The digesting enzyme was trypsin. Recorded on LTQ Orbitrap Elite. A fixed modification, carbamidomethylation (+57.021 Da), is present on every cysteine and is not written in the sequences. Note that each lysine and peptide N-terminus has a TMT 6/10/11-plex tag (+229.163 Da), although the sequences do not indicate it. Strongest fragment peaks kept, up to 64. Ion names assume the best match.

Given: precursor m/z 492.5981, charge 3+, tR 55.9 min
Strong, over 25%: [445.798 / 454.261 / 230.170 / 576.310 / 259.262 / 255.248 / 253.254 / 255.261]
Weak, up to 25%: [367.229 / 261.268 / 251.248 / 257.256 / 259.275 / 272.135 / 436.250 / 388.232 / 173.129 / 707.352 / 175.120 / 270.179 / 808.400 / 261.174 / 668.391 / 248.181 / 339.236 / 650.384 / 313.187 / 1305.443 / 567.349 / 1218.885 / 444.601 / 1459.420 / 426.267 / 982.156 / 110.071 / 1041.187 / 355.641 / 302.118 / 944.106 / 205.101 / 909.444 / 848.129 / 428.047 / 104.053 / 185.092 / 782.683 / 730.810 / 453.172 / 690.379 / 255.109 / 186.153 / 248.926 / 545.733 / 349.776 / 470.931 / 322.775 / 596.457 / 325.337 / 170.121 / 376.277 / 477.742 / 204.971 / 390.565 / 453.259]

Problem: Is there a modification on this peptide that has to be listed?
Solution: Nope.

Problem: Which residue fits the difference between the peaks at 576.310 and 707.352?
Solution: Observed difference: 131.042. Matching residue: methionine (M). Residue mass: 131.040.

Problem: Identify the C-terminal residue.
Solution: R (arginine).

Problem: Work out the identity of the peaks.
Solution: 175.12 -> y1 +R | 388.23 -> y3 +VN | 576.31 -> y5 +ST | 707.35 -> y6 +M | 808.40 -> y7 +T | 909.44 -> y8 +T | 367.23 -> b1 +H | 454.26 -> b2 +S | 567.35 -> b3 +I | 668.39 -> b4 +T | 272.14 -> y2-NH3 | 436.25 -> b2-H2O | 650.38 -> b4-H2O | 339.24 -> a1 | 426.27 -> a2 | 104.05 -> Imm-M | 110.07 -> Imm-H | 230.17 -> cleaved tag

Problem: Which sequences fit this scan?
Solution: HSITTMSTVNR
Est. probability: 0.99
Lower-ranked matches: none found